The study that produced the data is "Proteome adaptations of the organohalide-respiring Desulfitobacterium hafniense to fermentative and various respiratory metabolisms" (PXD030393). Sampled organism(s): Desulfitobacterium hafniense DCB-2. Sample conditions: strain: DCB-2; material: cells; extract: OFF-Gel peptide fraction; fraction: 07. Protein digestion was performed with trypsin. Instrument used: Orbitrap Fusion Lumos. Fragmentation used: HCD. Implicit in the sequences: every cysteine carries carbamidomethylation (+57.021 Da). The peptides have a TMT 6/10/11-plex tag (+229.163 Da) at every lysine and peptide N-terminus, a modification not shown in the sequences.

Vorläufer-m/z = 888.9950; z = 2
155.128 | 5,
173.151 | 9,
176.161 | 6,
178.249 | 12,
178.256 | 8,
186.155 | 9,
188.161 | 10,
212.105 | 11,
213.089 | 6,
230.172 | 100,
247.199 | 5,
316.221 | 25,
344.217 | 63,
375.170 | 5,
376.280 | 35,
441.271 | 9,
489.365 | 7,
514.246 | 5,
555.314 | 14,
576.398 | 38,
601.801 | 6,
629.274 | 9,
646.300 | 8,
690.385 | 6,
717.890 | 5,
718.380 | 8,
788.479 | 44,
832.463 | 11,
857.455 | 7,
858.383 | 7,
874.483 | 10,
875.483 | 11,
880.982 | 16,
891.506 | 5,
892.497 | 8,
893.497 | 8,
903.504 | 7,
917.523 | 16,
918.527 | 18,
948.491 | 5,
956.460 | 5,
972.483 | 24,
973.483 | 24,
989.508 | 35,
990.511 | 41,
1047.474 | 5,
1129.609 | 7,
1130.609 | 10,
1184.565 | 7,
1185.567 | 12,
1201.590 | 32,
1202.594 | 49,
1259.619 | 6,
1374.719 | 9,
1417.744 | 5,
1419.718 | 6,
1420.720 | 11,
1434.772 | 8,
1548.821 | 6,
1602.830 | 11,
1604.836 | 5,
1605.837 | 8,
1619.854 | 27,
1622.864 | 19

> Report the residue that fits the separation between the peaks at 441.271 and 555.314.
That is a gap of 114.043, so it matches asparagine (N) (residue mass 114.043).

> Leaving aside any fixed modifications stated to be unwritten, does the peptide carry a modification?
No, none to report.

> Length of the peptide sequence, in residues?
Length: 11 residues.

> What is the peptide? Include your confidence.
NPNYRDPDSIK
Assignment confidence: secure

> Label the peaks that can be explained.
tag ion (230.172); a1+ (316.221); b1+ (344.217); internal-PNY (375.170); y1+ (376.280); b2+ (441.271); y2+ (489.365); b3+ (555.314); y3+ (576.398); internal-PNYRD (646.300); a4+ (690.385); b4+ (718.380); y5+ (788.479); b5-NH3+ (857.455); b5+ (874.483); b5+ 13C (875.483); y6+ (903.504); b6-NH3+ (972.483); b6-NH3+ 13C (973.483); b6+ (989.508); b6+ 13C (990.511); b8-NH3+ (1184.565); b8+ (1201.590)